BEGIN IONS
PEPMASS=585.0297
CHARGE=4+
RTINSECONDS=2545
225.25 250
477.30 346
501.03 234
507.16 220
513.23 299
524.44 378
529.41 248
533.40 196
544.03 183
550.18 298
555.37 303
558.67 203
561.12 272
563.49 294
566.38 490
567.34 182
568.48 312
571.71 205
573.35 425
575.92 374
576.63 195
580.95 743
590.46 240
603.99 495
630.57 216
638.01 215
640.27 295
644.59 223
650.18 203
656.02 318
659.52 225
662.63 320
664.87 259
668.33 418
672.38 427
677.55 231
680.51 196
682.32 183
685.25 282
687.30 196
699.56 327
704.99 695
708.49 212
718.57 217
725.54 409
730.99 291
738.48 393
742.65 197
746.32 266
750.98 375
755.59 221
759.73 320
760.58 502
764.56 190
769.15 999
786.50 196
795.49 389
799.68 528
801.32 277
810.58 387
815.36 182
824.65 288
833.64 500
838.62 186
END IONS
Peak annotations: y9(2+) 603.99, y10(2+) 668.33, y11(2+) 725.54, y12(2+) 769.15, y13(2+) 833.64, y18(3+) 750.98, b2 225.25, b5 573.35, b6 672.38, b7 801.32, b10(2+) 566.38
Possible sequences:
- SHFSNVESNESEEVRQFRR	0.99
Modified residues: none
Chemical formula: C97H149N33O35
Monoisotopic mass: 2336.0894 Da
Share of listed intensity explained: 25%
Backbone bonds with an ion: 8 of 18
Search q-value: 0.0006
Protein's organism: Pogona vitticeps
Residues the ladder does not order: F3-N5, S11-R19

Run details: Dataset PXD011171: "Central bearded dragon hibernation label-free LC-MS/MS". The specimen is from Pogona vitticeps. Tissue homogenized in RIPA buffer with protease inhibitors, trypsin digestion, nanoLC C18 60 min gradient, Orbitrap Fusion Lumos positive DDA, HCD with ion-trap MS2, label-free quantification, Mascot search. Digestion of the proteins employed trypsin. Source instrument: Orbitrap Fusion Lumos. Fragment tolerance: 0.5 m/z.